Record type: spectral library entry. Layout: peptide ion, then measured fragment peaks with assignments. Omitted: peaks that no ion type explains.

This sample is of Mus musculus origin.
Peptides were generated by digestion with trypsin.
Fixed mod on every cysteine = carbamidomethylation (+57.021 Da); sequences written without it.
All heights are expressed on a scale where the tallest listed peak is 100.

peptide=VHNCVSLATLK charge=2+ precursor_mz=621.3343
351.177 = 3 <b3>
361.244 = 3 <y3>
545.365 = 7 <y5>
632.397 = 3 <y6>
697.298 = 3 <b6>
782.396 = 4 <a7>
810.391 = 6 <b7>
881.421 = 7 <b8>
891.492 = 17 <y8>
964.460 = 13 <b9-H2O>
982.472 = 9 <b9>
987.521 = 8 <y9-H2O>
1005.536 = 51 <y9>
1142.590 = 52 <y10>
1241.661 = 100 <precursor>
Reliability: 0.99